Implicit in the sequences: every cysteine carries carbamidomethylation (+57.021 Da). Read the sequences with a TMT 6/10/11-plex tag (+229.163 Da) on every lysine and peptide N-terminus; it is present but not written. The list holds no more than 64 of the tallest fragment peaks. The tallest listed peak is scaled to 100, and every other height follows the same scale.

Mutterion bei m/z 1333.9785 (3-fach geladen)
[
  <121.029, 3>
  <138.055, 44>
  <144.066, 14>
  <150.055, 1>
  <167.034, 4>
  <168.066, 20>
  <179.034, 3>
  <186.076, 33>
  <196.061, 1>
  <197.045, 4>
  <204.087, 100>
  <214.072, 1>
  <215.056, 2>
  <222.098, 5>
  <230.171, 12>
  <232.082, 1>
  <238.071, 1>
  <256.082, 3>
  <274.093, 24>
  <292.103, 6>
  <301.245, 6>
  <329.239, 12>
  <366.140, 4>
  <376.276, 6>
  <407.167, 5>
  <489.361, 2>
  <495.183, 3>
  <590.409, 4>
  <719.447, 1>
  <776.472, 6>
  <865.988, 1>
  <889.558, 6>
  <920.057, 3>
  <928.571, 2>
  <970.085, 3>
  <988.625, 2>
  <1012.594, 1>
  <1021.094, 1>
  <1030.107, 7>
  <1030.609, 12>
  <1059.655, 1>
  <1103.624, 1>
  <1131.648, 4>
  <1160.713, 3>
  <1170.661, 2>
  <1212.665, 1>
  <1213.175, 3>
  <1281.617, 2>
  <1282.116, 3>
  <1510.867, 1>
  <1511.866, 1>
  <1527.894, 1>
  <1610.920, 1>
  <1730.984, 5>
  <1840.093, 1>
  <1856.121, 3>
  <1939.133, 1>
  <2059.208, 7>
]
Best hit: VPGNVTAVLGETLK with an N-glycan of about 2143 Da, composition not settled, taking the precursor as the M+1 isotope peak [0.90]
Neutral mass: 3998.914 Da
Peak identities:
[
  <121.029, 3> = ?
  <138.055, 44> = ox HexNAc fragment
  <144.066, 14> = ox HexNAc fragment
  <150.055, 1> = ?
  <167.034, 4> = ?
  <168.066, 20> = ox HexNAc-2H2O
  <179.034, 3> = ?
  <186.076, 33> = ox HexNAc-H2O
  <196.061, 1> = ?
  <197.045, 4> = ?
  <204.087, 100> = ox HexNAc
  <214.072, 1> = ?
  <215.056, 2> = ?
  <222.098, 5> = ?
  <230.171, 12> = cleaved tag
  <232.082, 1> = ?
  <238.071, 1> = ?
  <256.082, 3> = ?
  <274.093, 24> = ?
  <292.103, 6> = ?
  <301.245, 6> = a1
  <329.239, 12> = b1
  <366.140, 4> = ox HexHexNAc
  <376.276, 6> = y1
  <407.167, 5> = ?
  <489.361, 2> = y2
  <495.183, 3> = ?
  <590.409, 4> = y3
  <719.447, 1> = y4
  <776.472, 6> = y5
  <865.988, 1> = ?
  <889.558, 6> = y6
  <920.057, 3> = ?
  <928.571, 2> = Y0 2+
  <970.085, 3> = ?
  <988.625, 2> = y7
  <1012.594, 1> = ?
  <1021.094, 1> = ?
  <1030.107, 7> = Y1 2+
  <1030.609, 12> = Y1 2+ M+1
  <1059.655, 1> = y8
  <1103.624, 1> = ?
  <1131.648, 4> = Y2 2+
  <1160.713, 3> = y9
  <1170.661, 2> = ?
  <1212.665, 1> = Y3 2+
  <1213.175, 3> = Y3 2+ M+1
  <1281.617, 2> = ?
  <1282.116, 3> = ?
  <1510.867, 1> = y13-NH3
  <1511.866, 1> = y13-NH3 M+1
  <1527.894, 1> = y13
  <1610.920, 1> = ?
  <1730.984, 5> = ?
  <1840.093, 1> = ?
  <1856.121, 3> = Y0
  <1939.133, 1> = ?
  <2059.208, 7> = Y1
]

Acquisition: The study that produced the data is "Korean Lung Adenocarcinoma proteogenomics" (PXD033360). Species: Homo sapiens. Sample conditions: material: lung tissue; clinical group: never-smoker lung adenocarcinoma without EGFR or ALK alteration; extract: tryptic peptides, high-pH reversed-phase fraction, global proteome; fraction: 1. Protease for the digest: trypsin. Acquisition: HCD on Q Exactive.